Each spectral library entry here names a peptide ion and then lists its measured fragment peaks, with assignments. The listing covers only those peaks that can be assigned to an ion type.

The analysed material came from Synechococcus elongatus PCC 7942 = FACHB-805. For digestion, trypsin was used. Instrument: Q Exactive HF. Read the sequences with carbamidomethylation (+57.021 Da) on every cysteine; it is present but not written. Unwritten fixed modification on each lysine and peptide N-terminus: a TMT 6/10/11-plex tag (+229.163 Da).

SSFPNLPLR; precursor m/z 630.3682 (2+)
112.087[10.6] imm(R-NH3)
120.081[29.5] imm(F)
158.092[19.2] y1-NH3
175.119[83.5] y1
230.170[100.0] tag ion
271.176[9.3] y2-NH3
317.202[12.1] b1
368.229[27.4] y3-NH3
385.256[10.7] y3
404.234[15.7] b2
523.308[11.8] a3
551.303[36.1] b3
709.436[16.0] y6
762.398[40.9] b5
847.488[12.7] a6
875.482[16.0] b6
Posterior probability: 99%

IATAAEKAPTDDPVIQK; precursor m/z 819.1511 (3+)
197.129[5.8] PV internal
199.108[6.5] PT internal
230.170[100.0] tag ion
312.155[5.9] DPV internal
315.260[18.5] a1
343.254[23.7] b1
376.276[27.6] y1
414.292[14.1] b2
487.308[5.6] y2-NH3
504.335[22.6] y2
515.339[8.6] b3
572.361[19.9] b7(2+)
586.377[8.5] b4
607.880[20.5] b8(2+)
617.419[18.3] y3
657.414[9.7] b5
764.444[17.7] b11(2+)
786.457[12.0] b6
813.540[58.5] y5
821.957[39.2] b12(2+)
920.017[6.5] b14(2+)
928.567[11.9] y6
1241.695[13.7] y9
Posterior probability: 99%

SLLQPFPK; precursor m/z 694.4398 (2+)
120.081[16.9] imm(F)
230.170[100.0] tag ion
289.207[7.6] a1
317.202[29.7] b1
376.276[26.0] y1
402.292[13.4] a2
430.287[36.0] b2
473.329[76.2] y2
515.375[8.1] a3
543.371[31.9] b3
620.398[16.8] y3
643.435[8.9] a4
671.430[35.3] b4
717.450[32.7] y4
828.481[8.1] y5-NH3
Posterior probability: 99%